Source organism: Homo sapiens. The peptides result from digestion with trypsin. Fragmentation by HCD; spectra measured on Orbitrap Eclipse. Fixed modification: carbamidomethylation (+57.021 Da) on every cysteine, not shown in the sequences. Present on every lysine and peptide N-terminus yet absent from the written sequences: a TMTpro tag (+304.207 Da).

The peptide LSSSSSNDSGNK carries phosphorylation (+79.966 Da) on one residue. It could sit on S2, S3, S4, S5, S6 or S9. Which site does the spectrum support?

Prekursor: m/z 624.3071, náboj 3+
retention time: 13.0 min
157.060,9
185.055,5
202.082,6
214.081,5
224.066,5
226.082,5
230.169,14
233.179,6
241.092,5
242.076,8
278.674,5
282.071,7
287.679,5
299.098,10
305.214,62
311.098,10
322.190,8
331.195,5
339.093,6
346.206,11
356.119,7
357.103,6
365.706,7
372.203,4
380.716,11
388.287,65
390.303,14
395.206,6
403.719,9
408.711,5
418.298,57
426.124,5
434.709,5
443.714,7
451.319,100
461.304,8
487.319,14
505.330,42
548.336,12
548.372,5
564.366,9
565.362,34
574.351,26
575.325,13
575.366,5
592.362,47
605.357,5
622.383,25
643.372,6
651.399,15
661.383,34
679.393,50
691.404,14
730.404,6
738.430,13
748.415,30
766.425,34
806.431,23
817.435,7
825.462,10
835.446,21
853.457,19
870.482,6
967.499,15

A modification at S9 accounts for b6 at 853.457 and b7 at 967.499, whereas one at S6 does not. Looking at b5 at 766.425, b6 at 853.457 and b7 at 967.499, the match is with S9, not with S5. Compatible with b4 at 679.393, b5 at 766.425 and b6 at 853.457: S9. Not compatible: S4. Modification site S9, peptide LSSSSSNDS(ph)GNK.

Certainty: 99%
Peak annotations: 202.082 -> internal-SN, 305.214 -> intact tag, 346.206 -> y4-H3PO4 2+, 390.303 -> a1, 403.719 -> y5-H3PO4 2+, 418.298 -> b1, 451.319 -> y1, 487.319 -> b2-H2O, 505.330 -> b2, 548.336 -> y2-NH3, 564.366 -> a3, 565.362 -> y2, 574.351 -> b3-H2O, 592.362 -> b3, 605.357 -> y3-NH3, 622.383 -> y3, 651.399 -> a4, 661.383 -> b4-H2O, 679.393 -> b4, 691.404 -> y4-H3PO4, 738.430 -> a5, 748.415 -> b5-H2O, 766.425 -> b5, 806.431 -> y5-H3PO4, 825.462 -> a6, 835.446 -> b6-H2O, 853.457 -> b6, 967.499 -> b7